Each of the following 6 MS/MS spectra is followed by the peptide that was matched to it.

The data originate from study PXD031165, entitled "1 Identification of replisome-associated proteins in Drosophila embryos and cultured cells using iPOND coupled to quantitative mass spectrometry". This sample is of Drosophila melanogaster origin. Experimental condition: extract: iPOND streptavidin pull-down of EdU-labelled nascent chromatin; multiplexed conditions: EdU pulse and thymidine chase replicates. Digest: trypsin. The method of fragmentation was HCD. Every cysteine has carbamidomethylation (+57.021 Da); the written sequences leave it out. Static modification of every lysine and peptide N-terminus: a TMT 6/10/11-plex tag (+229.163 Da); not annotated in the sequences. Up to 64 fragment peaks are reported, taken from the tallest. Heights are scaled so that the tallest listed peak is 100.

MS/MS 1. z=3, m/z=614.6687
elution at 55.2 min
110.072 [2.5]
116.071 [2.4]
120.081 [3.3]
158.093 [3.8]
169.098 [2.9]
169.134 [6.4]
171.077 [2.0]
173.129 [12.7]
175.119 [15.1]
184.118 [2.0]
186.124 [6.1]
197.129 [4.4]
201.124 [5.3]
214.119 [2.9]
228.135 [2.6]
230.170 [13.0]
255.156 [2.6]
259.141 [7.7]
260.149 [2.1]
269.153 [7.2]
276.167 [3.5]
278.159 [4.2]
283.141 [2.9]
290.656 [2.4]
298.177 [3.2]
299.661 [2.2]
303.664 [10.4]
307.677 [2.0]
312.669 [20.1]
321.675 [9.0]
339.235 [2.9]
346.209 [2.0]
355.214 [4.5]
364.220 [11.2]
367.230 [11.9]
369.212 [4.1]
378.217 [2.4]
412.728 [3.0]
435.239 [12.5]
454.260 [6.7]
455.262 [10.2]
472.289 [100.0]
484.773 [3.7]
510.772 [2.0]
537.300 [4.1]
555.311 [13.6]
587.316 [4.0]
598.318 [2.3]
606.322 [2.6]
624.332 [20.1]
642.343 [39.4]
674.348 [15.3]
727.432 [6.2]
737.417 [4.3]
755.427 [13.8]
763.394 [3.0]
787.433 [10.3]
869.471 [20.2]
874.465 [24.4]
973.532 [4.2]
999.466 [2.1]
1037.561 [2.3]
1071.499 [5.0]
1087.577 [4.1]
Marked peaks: 175.119 is y(1) +R, 276.167 is y(2) +T, 472.289 is y(4) +PV, 587.316 is y(5) +D, 674.348 is y(6) +S, 787.433 is y(7) +L, 874.465 is y(8) +S, 973.532 is y(9) +V, 1087.577 is y(10) +N, 367.230 is b(1) +H, 184.118 is b(1) 2+, 454.260 is b(2) +S, 555.311 is b(3) +T, 278.159 is b(3) 2+, 642.343 is b(4) +S, 321.675 is b(4) 2+, 755.427 is b(5) +I, 378.217 is b(5) 2+, 869.471 is b(6) +N, 435.239 is b(6) 2+, 484.773 is b(7) 2+ +V, 158.093 is y(1)-NH3, 259.141 is y(2)-NH3, 455.262 is y(4)-NH3, 228.135 is y(4)-NH3 2+, 537.300 is b(3)-H2O, 269.153 is b(3)-H2O 2+, 624.332 is b(4)-H2O, 312.669 is b(4)-H2O 2+, 737.417 is b(5)-H2O, 369.212 is b(5)-H2O 2+, 1037.561 is b(8)-H2O, 339.235 is a(1), 727.432 is a(5), 169.134 is internal PV-CO, 173.129 is internal SI-CO, 186.124 is internal NV-CO, 197.129 is internal PV, 201.124 is internal SI, 214.119 is internal NV, 298.177 is internal PVT, 110.072 is imm. H, 230.170 is whole tag
Best match: HSTSINVSLSDPVTR (firm)
Molecular formula: C75[13C]4H133N22[15N]O27; Calculated monoisotopic mass: 1840.9846 Da; Share of listed intensity explained: 87%; Precursor neutral mass: 1840.984 Da; Residues the ladder does not order: P12-V13

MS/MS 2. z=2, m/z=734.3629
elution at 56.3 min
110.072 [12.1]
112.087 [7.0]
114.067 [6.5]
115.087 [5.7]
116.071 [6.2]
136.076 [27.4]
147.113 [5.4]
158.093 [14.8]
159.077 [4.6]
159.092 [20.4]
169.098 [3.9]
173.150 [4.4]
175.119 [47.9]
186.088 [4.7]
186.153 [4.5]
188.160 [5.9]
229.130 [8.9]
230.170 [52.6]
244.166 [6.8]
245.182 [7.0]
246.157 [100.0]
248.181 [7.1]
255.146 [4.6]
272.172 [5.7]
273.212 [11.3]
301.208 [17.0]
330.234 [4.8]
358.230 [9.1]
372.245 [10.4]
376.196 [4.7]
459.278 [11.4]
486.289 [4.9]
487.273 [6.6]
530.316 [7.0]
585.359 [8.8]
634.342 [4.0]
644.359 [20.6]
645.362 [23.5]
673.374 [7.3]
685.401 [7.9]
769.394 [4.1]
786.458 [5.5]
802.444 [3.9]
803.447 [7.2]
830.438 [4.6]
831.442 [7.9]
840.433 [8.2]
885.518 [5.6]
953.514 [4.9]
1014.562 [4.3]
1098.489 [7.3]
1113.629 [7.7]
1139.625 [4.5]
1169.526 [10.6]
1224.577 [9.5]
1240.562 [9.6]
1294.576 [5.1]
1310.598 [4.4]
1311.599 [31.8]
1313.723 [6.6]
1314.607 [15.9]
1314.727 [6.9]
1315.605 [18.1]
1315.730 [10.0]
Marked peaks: 175.119 is y(1) +R, 246.157 is y(2) +A, 301.208 is b(1) +A, 372.245 is b(2) +A, 459.278 is b(3) +S, 530.316 is b(4) +A, 644.359 is b(5) +N, 830.438 is b(6) +W, 158.093 is y(1)-NH3, 229.130 is y(2)-NH3, 273.212 is a(1), 802.444 is a(6), 159.077 is internal AS, 186.088 is internal AN, 112.087 is imm. R-NH3, 136.076 is imm. Y, 159.092 is imm. W, 230.170 is whole tag
Best match: AASANWYGGDAR (firm)
Molecular formula: C61[13C]4H95N18[15N]O20; Calculated monoisotopic mass: 1466.7105 Da; Share of listed intensity explained: 51%; Precursor neutral mass: 1466.711 Da; Residues the ladder does not order: Y7-D10

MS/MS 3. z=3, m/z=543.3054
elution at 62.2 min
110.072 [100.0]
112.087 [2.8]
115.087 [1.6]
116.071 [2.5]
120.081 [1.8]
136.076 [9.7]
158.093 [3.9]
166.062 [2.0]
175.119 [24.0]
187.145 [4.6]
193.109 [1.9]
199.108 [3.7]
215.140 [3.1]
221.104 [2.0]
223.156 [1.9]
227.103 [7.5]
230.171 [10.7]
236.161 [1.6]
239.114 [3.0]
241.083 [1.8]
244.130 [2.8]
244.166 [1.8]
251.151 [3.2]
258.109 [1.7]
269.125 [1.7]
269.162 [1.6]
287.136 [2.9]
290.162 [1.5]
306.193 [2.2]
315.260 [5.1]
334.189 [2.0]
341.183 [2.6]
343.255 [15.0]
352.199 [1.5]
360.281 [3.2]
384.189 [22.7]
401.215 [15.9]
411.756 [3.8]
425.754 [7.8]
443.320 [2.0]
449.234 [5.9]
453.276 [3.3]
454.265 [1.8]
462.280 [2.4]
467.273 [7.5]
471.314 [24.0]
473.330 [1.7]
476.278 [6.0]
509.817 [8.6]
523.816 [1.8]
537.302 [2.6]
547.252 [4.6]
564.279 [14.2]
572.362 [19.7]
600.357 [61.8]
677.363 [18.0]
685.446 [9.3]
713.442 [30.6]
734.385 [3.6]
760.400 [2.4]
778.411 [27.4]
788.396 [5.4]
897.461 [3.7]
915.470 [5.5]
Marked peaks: 175.119 is y(1) +R, 401.215 is y(3) +PE, 564.279 is y(4) +Y, 677.363 is y(5) +L, 778.411 is y(6) +T, 915.470 is y(7) +H, 343.255 is b(1) +I, 471.314 is b(2) +Q, 600.357 is b(3) +E, 713.442 is b(4) +L, 425.754 is b(5) 2+ +H, 476.278 is b(6) 2+ +T, 158.093 is y(1)-NH3, 287.136 is y(2)-NH3, 384.189 is y(3)-NH3, 547.252 is y(4)-NH3, 760.400 is y(6)-H2O, 897.461 is y(7)-H2O, 449.234 is y(7)-H2O 2+, 467.273 is b(6)-H2O 2+, 523.816 is b(7)-H2O 2+, 315.260 is a(1), 443.320 is a(2), 572.362 is a(3), 685.446 is a(4), 537.302 is precursor-H2O 3+, 187.145 is internal TL-CO, 199.108 is internal PE-CO, 215.140 is internal TL, 221.104 is internal HT-H2O, 223.156 is internal LH-CO, 227.103 is internal PE, 239.114 is internal HT, 251.151 is internal LH, 258.109 is internal QE, 334.189 is internal LHT-H2O, 352.199 is internal LHT, 110.072 is imm. H, 112.087 is imm. R-NH3, 136.076 is imm. Y, 230.171 is whole tag
Best match: IQELHTLYPER (firm)
Molecular formula: C71[13C]4H119N18[15N]O21; Calculated monoisotopic mass: 1626.8932 Da; Share of listed intensity explained: 89%; Precursor neutral mass: 1626.894 Da; Residues the ladder does not order: P9-E10

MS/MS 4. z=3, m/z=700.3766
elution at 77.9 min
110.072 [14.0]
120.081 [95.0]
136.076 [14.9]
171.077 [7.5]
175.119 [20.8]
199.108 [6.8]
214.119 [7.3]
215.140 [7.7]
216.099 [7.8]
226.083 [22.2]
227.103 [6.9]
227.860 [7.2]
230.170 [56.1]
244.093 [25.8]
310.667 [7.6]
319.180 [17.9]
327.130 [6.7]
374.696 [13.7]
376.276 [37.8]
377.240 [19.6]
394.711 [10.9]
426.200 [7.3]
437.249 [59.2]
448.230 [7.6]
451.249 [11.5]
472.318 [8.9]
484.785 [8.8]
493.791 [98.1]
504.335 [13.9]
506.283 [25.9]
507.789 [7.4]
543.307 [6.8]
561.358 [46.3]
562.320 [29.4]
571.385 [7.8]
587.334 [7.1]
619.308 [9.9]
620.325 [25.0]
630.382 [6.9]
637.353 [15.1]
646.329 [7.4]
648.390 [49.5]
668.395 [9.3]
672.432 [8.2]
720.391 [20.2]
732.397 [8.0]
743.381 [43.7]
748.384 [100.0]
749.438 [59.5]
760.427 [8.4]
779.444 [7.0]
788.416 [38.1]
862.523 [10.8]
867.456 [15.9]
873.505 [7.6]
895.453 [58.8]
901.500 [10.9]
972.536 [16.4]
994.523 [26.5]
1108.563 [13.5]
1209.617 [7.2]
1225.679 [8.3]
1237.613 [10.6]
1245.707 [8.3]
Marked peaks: 376.276 is y(1) +K, 504.335 is y(2) +Q, 561.358 is y(3) +G, 648.390 is y(4) +S, 749.438 is y(5) +T, 862.523 is y(6) +I, 377.240 is b(1) +F, 506.283 is b(2) +E, 620.325 is b(3) +N, 748.384 is b(4) +Q, 895.453 is b(5) +F, 994.523 is b(6) +V, 1108.563 is b(7) +N, 1237.613 is b(8) +E, 630.382 is y(4)-H2O, 788.416 is y(12)-H2O 2+, 720.391 is a(4), 867.456 is a(5), 1209.617 is a(8), 214.119 is internal VN, 215.140 is internal IT, 216.099 is internal EN-CO, 226.083 is internal EN-H2O, 244.093 is internal EN, 120.081 is imm. F, 230.170 is whole tag
Best match: FENQFVNEITSGQK (firm)
Molecular formula: C88[13C]8H149N21[15N]2O29; Calculated monoisotopic mass: 2098.1101 Da; Share of listed intensity explained: 59%; Precursor neutral mass: 2098.108 Da; Residues the ladder does not order: none

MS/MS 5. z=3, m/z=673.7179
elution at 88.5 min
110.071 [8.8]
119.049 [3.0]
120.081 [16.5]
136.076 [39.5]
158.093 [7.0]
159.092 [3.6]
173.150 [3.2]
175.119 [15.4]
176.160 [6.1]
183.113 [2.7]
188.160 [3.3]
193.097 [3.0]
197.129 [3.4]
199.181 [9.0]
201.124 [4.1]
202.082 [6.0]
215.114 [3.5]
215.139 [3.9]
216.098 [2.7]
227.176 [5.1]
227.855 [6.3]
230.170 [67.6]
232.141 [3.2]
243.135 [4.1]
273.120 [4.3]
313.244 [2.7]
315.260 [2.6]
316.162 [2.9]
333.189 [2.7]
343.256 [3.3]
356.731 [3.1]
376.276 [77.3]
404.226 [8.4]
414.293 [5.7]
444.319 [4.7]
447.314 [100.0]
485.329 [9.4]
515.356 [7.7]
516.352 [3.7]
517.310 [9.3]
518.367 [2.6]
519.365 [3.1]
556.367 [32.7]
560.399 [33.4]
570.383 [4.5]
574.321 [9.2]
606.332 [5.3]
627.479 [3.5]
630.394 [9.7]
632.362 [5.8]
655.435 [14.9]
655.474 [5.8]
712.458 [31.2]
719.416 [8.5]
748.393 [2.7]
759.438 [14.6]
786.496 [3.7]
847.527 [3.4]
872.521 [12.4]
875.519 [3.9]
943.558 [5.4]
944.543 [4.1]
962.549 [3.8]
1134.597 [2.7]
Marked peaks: 175.119 is y(1) +R, 232.141 is y(2) +G, 333.189 is y(3) +T, 404.226 is y(4) +A, 517.310 is y(5) +I, 630.394 is y(6) +I, 759.438 is y(7) +E, 872.521 is y(8) +L, 943.558 is y(9) +A, 343.256 is b(1) +L, 414.293 is b(2) +A, 485.329 is b(3) +A, 556.367 is b(4) +A, 655.435 is b(5) +V, 712.458 is b(6) +G, 875.519 is b(7) +Y, 962.549 is b(8) +S, 158.093 is y(1)-NH3, 215.114 is y(2)-NH3, 316.162 is y(3)-NH3, 944.543 is b(8)-H2O, 315.260 is a(1), 847.527 is a(7), 273.120 is internal SNA, 136.076 is imm. Y, 230.170 is whole tag
Best match: LAAAVGYSNALEIIATGR (firm)
Molecular formula: C87[13C]4H152N23[15N]O27; Calculated monoisotopic mass: 2018.1363 Da; Share of listed intensity explained: 45%; Precursor neutral mass: 2018.132 Da; Residues the ladder does not order: none

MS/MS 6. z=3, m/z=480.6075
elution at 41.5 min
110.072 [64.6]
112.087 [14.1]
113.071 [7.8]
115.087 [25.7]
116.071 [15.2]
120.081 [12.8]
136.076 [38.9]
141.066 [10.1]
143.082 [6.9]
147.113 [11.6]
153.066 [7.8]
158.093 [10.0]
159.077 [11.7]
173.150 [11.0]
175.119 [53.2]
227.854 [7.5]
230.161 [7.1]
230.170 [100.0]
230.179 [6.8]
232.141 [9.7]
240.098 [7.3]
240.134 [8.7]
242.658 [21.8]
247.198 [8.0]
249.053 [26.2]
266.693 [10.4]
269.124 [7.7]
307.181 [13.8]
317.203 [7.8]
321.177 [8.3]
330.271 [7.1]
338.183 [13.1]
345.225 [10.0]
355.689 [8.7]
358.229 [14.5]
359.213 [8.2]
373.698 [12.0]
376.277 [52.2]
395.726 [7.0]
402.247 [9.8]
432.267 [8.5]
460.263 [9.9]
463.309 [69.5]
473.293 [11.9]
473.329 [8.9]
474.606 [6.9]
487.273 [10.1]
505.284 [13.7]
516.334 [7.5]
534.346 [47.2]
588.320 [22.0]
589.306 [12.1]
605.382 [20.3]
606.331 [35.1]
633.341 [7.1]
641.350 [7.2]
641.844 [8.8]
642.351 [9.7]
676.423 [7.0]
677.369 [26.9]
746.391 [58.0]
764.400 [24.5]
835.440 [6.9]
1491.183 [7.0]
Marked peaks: 376.277 is y(1) +K, 463.309 is y(2) +S, 534.346 is y(3) +A, 605.382 is y(4) +A, 676.423 is y(5) +A, 317.203 is b(1) +S, 505.284 is b(3) +TS, 606.331 is b(4) +T, 677.369 is b(5) +A, 764.400 is b(6) +S, 835.440 is b(7) +A, 516.334 is y(3)-H2O, 487.273 is b(3)-H2O, 588.320 is b(4)-H2O, 746.391 is b(6)-H2O, 474.606 is precursor-H2O 3+, 230.170 is whole tag
Best match: STSTASAAASK (firm)
Molecular formula: C54[13C]8H108N14[15N]2O22; Calculated monoisotopic mass: 1438.8033 Da; Share of listed intensity explained: 45%; Precursor neutral mass: 1438.801 Da; Residues the ladder does not order: T2-S3